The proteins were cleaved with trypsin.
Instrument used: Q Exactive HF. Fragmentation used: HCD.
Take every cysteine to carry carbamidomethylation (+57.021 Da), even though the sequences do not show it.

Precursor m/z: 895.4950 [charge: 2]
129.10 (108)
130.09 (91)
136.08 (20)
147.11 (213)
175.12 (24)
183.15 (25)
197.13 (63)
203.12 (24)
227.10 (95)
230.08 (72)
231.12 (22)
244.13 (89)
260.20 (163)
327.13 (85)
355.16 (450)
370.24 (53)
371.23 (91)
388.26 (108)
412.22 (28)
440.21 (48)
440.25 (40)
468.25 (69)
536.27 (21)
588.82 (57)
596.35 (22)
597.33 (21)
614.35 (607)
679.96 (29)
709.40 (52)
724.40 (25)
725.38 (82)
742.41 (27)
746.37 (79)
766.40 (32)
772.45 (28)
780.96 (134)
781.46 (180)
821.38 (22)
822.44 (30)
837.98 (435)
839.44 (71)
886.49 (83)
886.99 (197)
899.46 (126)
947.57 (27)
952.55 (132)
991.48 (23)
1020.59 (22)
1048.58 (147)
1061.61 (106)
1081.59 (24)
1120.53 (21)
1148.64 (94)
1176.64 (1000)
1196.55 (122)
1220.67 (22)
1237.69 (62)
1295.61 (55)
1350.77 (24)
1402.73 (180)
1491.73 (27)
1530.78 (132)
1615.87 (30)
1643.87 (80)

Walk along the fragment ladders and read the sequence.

At charge 2+, a precursor m/z of 895.4950 gives a neutral mass of 1788.975 Da.

Reading from the C-terminal end, the y series starts at water plus a proton (19.018):
y1 147.11: +128.09 = K
y2 260.20: +113.09 = L/I
y3 388.26: +128.06 = Q
y5 614.35: +226.09 = a mass that would fit E + P
y6 742.41: +128.06 = Q
y8 952.55: +210.14 = a mass that would fit L/I + P
y9 1081.59: +129.04 = E
y10 1237.69: +156.10 = R
y11 1350.77: +113.08 = L/I
Whole peptide (MH+) minus the last y ion: 439.21 = a gap (residues unknown)

b series read N-terminus first; origin at a proton (1.007):
b2 230.08: +229.07 = a mass that would fit D + N
b3 327.13: +97.05 = P
b4 440.21: +113.08 = L/I
b6 709.40: +269.19 = a mass that would fit L/I + R
b ion 1048.58: +339.18 = a gap (residues unknown)
b ion 1176.64: +128.06 = Q
b ion 1402.73: +226.09 = a mass that would fit E + P
b ion 1530.78: +128.05 = Q
b ion 1643.87: +113.09 = L/I
Taking water and the last b ion from MH+ leaves 128.10 = K

From these steps alone: [229.07]PLLRE[210.14]Q[226.09]QLK. Mass does not tell L from I, so L stands for either.

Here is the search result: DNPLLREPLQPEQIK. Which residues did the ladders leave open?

229.07 = DN (calculated 229.070)
210.14 = PL (calculated 210.137)
226.09 = PE (calculated 226.095)
The whole peptide comes to 1788.973 Da, against 1788.975 measured.

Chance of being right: 0.99
Explained peaks: y1-18 = 129.10, y1-17 = 130.09, y1 = 147.11, internal EP = 227.10, b2 = 230.08, y2 = 260.20, b3 = 327.13, internal QPE = 355.16, y3-18 = 370.24, y3-17 = 371.23, y3 = 388.26, a4 = 412.22, b4 = 440.21, b8^2 = 468.25, b5-17 = 536.27, b10^2 = 588.82, y5-17 = 597.33, y5 = 614.35, b6 = 709.40, y6-18 = 724.40, y6-17 = 725.38, y6 = 742.41, y13-17^2 = 772.45, y13^2 = 780.96, y13^2 isotope = 781.46, b14^2 = 822.44, y14^2 = 837.98, prec-18^2 = 886.49, prec-17^2 = 886.99, y8 = 952.55, a9 = 1020.59, b9 = 1048.58, y9 = 1081.59, a10 = 1148.64, b10 = 1176.64, y10-17 = 1220.67, y10 = 1237.69, y11 = 1350.77, b12 = 1402.73, b13 = 1530.78, a14 = 1615.87, b14 = 1643.87